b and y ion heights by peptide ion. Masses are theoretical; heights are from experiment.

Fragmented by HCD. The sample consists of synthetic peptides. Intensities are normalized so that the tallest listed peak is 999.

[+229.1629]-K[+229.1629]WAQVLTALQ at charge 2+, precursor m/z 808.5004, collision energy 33
147.08	310	y1
260.16	230	y2
331.20	20	y3
432.25	40	y4
536.34	519	b5++
545.33	20	y5
587.43	60	b1
592.88	659	b6++
643.41	939	b7++
644.40	170	y6
678.92	999	b8++
735.47	370	b9++
773.51	30	b2
844.54	50	b3
972.60	90	b4
1071.67	120	b5
1184.76	100	b6
1285.80	60	b7
1356.84	60	b8
1469.92	20	b9

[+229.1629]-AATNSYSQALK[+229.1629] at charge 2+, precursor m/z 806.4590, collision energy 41
301.21	899	b1
372.24	619	b2
376.28	999	y1
473.29	300	b3
489.36	450	y2
513.30	30	y7++
560.40	350	y3
587.34	400	b4
656.36	130	y10++
674.37	480	b5
688.46	150	y4
775.49	240	y5
837.43	260	b6
924.46	290	b7
938.55	100	y6
1025.58	90	y7
1052.52	260	b8
1123.56	200	b9
1139.63	50	y8
1236.64	40	b10

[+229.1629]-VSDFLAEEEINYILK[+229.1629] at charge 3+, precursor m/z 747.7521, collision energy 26
376.28	599	y1
489.36	999	y2
602.44	689	y3
678.37	120	b4
765.51	300	y4
791.45	310	b5
862.49	430	b6
879.55	400	y5
991.53	290	b7
1120.57	140	b8
1249.61	410	b9
1362.70	110	b10
1476.74	40	b11

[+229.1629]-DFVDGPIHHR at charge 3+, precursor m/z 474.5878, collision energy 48
175.12	539	y1
225.12	70	y3++
312.18	270	y2
330.19	10	y5++
345.20	999	b1
449.24	280	y3
492.27	569	b2
562.32	90	y4
591.33	130	b3
659.37	20	y5
706.36	190	b4
716.40	40	y6
763.38	90	b5

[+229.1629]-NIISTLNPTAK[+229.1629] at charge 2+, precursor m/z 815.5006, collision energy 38
344.21	779	b1
376.28	470	y1
447.31	260	y2
457.30	789	b2
548.36	80	y3
570.38	500	b3
645.41	999	y4
657.41	280	b4
758.46	340	b5
759.46	380	y5
871.55	200	b6
872.54	170	y6
973.59	110	y7
985.59	340	b7
1060.62	280	y8
1173.70	120	y9
1183.69	40	b9
1286.79	40	y10

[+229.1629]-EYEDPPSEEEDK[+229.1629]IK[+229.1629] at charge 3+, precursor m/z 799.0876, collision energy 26
359.21	30	b1
376.28	40	y1
423.81	170	y3++
481.33	30	y4++
489.36	10	y2
522.28	10	b2
545.85	30	y5++
610.37	30	y6++
651.32	30	b3
718.41	10	y8++
766.35	569	b4
766.93	30	y9++
815.46	999	y10++
846.62	20	y3
872.97	30	y11++
937.49	10	y12++
953.95	10	b12++
1010.49	20	b13++
1019.03	30	y13++
1549.64	20	b11

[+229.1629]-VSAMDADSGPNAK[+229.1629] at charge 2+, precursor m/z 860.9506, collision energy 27
329.24	809	b1
376.28	519	y1
416.27	270	b2
447.31	210	y2
487.31	320	b3
561.36	20	y3
618.35	240	b4
658.41	250	y4
715.43	220	y5
733.38	849	b5
802.46	999	y6
804.41	150	b6
917.49	120	y7
919.44	719	b7
988.53	420	y8
1006.47	90	b8
1063.49	80	b9
1103.55	90	y9
1234.59	70	y10
1274.59	40	b11
1305.63	50	y11
1345.63	50	b12
1392.66	120	y12

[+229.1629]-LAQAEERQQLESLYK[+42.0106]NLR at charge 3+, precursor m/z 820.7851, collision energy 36
175.12	999	y1
288.20	200	y2
343.25	829	b1
402.25	190	y3
414.29	539	b2
514.29	250	b7++
542.35	729	b3
572.35	240	y4
613.39	589	b4
642.35	270	b9++
698.89	120	b10++
735.41	450	y5
742.43	949	b5
763.41	380	b11++
795.44	380	y12++
806.93	649	b12++
848.50	220	y6
859.96	819	y13++
863.47	400	b13++
871.47	490	b6
935.53	779	y7
945.00	310	b14++
960.00	140	y15++
1024.03	120	y16++
1030.05	150	b15++
1059.55	579	y17++
1064.57	539	y8
1087.08	140	b16++
1143.62	200	b17++
1177.66	420	y9
1305.72	200	y10
1433.77	170	y11

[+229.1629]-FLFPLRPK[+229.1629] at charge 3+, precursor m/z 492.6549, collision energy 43
237.17	80	y2++
376.28	300	y1
377.24	569	b1
420.29	240	y5++
473.33	999	y2
490.32	719	b2
493.82	90	y6++
502.32	90	b6++
550.36	120	y7++
637.39	669	b3
734.44	20	b4
742.51	10	y4
839.57	110	y5
847.53	50	b5
986.63	50	y6
1099.72	20	y7

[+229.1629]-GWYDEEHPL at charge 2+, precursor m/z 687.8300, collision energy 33
229.15	999	y2
287.19	30	b1
366.21	80	y3
473.27	50	b2
495.26	30	y4
573.76	480	b7++
622.28	50	b8++
624.30	30	y5
636.33	60	b3
751.36	260	b4
880.40	220	b5
1009.45	829	b6
1146.51	300	b7

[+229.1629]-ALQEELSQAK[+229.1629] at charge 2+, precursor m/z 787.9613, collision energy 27
301.21	999	b1
376.28	999	y1
414.29	999	b2
447.31	999	y2
542.35	999	b3
662.40	999	y4
671.39	500	b4
775.49	999	y5
800.44	999	b5
904.53	500	y6
913.52	500	b6
1033.57	500	y7
1161.63	500	y8
1274.72	500	y9

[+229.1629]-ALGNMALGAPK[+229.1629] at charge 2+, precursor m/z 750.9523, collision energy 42
301.21	549	b1
376.28	180	y1
414.29	230	b2
471.31	160	b3
473.33	999	y2
544.37	80	y3
585.36	410	b4
601.39	190	y4
714.47	80	y5
716.40	250	b5
785.51	50	y6
787.43	260	b6
900.52	90	b7
916.55	10	y7
957.54	160	b8
1028.58	60	b9
1087.61	10	y9

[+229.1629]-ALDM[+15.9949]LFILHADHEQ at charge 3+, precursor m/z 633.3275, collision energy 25
147.08	104	y1
276.12	167	y2
301.21	42	b1
368.65	395	y6++
413.18	167	y3
414.29	42	b2
425.20	291	y7++
481.74	146	y8++
528.20	125	y4
529.32	271	b3
555.27	208	y9++
599.24	375	y5
650.37	416	b9++
676.35	791	b4
685.33	83	y11++
685.89	167	b10++
736.30	874	y6
743.40	520	b11++
789.44	999	b5
811.93	708	b12++
849.38	666	y7
876.45	229	b13++
936.51	541	b6
962.47	395	y8
1049.59	250	b7
1109.54	187	y9
1162.67	167	b8